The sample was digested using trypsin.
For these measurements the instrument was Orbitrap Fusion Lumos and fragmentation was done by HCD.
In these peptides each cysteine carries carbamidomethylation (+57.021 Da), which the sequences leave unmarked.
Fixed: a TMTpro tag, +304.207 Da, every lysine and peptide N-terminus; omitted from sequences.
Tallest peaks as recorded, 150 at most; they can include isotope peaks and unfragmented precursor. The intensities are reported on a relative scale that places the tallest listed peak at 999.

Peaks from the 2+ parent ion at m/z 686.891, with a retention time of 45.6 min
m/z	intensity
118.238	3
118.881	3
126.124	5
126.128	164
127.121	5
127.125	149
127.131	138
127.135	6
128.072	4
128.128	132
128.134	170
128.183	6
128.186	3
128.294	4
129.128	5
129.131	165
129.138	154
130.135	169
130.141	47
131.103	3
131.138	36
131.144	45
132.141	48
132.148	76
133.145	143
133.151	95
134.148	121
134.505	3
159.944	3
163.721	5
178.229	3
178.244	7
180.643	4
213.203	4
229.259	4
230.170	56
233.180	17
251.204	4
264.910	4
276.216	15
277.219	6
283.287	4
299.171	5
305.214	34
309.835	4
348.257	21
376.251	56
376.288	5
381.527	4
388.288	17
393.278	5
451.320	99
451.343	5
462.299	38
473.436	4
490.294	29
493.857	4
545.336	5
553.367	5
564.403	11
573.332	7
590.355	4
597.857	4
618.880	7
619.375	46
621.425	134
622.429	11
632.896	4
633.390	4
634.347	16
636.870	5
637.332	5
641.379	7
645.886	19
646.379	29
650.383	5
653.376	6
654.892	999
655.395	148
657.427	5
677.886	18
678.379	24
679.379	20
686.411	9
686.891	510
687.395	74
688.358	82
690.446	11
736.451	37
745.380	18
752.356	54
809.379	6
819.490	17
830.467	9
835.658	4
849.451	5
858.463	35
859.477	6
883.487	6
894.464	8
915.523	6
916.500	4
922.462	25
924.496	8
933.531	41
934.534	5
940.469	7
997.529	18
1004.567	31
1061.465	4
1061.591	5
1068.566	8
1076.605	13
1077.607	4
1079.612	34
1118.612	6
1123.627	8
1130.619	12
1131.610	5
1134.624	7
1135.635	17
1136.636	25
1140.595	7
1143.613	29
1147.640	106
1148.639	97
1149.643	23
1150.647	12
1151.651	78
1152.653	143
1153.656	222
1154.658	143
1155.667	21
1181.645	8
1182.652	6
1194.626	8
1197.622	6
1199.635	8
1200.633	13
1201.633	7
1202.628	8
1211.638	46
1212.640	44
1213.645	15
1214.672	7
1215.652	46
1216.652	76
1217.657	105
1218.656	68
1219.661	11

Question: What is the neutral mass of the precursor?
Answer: 1371.767 Da, found by subtracting 1.00728 from the m/z and multiplying the difference by 2.

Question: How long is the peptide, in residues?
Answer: Residue count: 7.

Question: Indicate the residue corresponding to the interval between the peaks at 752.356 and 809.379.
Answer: Subtraction gives 57.023, which matches the residue mass of glycine (G) (57.021).

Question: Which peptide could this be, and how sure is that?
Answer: {"ANM(ox)DGLK": 0.99}

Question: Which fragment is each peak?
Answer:
y1	451.32
y2	564.40
y3	621.43
y4	736.45
y5	883.49
y6	997.53
b1	376.25
b2	490.29
b3	637.33
b4	752.36
b5	809.38
b6	922.46
y5-CH4SO	819.49
y6-CH4SO	933.53
b3-CH4SO	573.33
b4-CH4SO	688.36
b5-CH4SO	745.38
b6-CH4SO	858.46
a1	348.26
a2	462.30
a6	894.46
precursor-CH4SO²⁺	654.89
precursor-H2O²⁺	677.89
precursor-NH3²⁺	678.38
precursor²⁺	686.89
whole tag	305.21
tag reporter	126.12
tag reporter	126.13
tag reporter	127.12
tag reporter	127.13
tag reporter	127.13
tag reporter	127.14
tag reporter	128.13
tag reporter	128.13
tag reporter	129.13
tag reporter	129.13
tag reporter	129.14
tag reporter	130.14
tag reporter	130.14
tag reporter	131.14
tag reporter	131.14
tag reporter	132.14
tag reporter	132.15
tag reporter	133.15
tag reporter	133.15
tag reporter	134.15
y3 iso1	622.43
precursor-CH4SO²⁺ iso1	655.40
precursor²⁺ iso1	687.40
y6-CH4SO iso1	934.53

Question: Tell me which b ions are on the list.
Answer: b1, b2, b3, b4, b5 and b6.

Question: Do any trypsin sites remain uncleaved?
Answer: Missed sites: 0.

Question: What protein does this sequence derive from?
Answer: Signal recognition particle 14 kDa protein (SRP14, P37108), residues 89 to 95.

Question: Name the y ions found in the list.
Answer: y1, y2, y3, y4, y5 and y6.